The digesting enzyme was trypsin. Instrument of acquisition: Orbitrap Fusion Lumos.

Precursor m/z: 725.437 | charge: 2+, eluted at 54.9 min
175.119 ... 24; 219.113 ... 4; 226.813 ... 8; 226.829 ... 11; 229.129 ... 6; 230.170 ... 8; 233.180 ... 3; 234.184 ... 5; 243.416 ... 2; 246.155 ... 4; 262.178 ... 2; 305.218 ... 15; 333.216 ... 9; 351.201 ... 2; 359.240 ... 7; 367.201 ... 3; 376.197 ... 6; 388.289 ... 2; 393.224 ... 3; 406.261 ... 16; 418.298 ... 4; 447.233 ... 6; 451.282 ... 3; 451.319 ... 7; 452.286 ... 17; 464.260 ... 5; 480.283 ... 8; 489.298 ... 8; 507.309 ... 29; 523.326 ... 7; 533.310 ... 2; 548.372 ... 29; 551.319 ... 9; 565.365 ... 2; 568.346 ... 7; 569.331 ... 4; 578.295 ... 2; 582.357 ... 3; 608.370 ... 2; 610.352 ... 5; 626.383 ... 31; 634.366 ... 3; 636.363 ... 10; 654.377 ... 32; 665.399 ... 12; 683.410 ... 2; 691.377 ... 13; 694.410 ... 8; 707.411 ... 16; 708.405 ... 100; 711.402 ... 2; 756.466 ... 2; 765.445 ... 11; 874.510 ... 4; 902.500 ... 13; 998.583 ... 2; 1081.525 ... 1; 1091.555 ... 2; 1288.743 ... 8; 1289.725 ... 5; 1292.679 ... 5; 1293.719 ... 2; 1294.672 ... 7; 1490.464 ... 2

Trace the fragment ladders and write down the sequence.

Neutral precursor mass: 1448.859 Da, from m/z 725.437 at charge 2+.

y series, C-terminal residue first, counted from water plus a proton (19.018):
y1 451.319: +432.301 = K(+304.21)
y2 548.372: +97.053 = P
y4 756.466: +208.094 = maybe A + H; order not shown
How far from the last y ion to MH+? 693.40 = a gap that this step does not resolve

b ions in order from the N-terminus, measured from a proton (1.007):
b1 452.286: +451.279 = F with the terminal +304.21
b2 565.365: +113.079 = L/I
b3 694.410: +129.045 = E
b4 765.445: +71.035 = A
b5 902.500: +137.055 = H
MH+ minus water minus the last b ion: 529.36 = maybe K(+304.21) + P; order not shown

The matching sequence is [TMTpro]-FLEAHPK[TMTpro], which has a calculated mass of 1448.864 Da. The steps do not tell L from I, so the letters chosen there are not shown by the ladders.

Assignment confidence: 98%
Fragment ions:
- y1, 451.319
- b1, 452.286
- y2, 548.372
- b2, 565.365
- b3, 694.410
- y4, 756.466
- b4, 765.445
- a5, 874.510
- b5, 902.500